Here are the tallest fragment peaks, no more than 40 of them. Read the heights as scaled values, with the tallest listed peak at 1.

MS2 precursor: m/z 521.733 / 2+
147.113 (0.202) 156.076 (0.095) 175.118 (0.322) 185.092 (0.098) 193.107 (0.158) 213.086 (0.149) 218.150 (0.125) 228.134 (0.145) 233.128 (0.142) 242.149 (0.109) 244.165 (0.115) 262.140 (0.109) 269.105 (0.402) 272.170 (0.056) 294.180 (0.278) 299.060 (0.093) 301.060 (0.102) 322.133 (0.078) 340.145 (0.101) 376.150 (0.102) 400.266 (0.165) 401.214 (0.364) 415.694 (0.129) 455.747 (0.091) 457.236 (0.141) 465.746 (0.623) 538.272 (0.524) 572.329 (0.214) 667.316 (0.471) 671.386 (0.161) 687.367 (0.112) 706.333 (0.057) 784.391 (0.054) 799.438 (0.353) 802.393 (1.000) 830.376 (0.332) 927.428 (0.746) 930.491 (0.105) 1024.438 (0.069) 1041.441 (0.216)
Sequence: DPYEHPER
Est. probability: 99%
Competing matches: none
Molecular formula: C45H63N13O16; Calculated monoisotopic mass: 1041.4516 Da; Protein match: Tyrosine-protein phosphatase non-receptor type 23 (PTPN23, Q9H3S7); Residues: 1163-1170; Observed mass: 1041.451 Da
Assignments: 175.118 y1, 185.092 a2, 213.086 b2, 376.150 b3, 401.214 y3, 415.694 y6++, 538.272 y4, 667.316 y5, 830.376 y6, 927.428 y7

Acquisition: Taxonomy: Homo sapiens. Recorded for this sample: strain: HCT116; material: cells; treatment: doxorubicin and biotin; dose: doxorubicin 1 µM; biotin 50 µM; time: 24 h; medium: McCoy's 5A with dialyzed FBS; extract: streptavidin enrichment of biotinylated proteins. Digestion protease: trypsin. Instrument for these spectra: Q Exactive. The software merged each recognised isotope cluster into one peak at charge 1.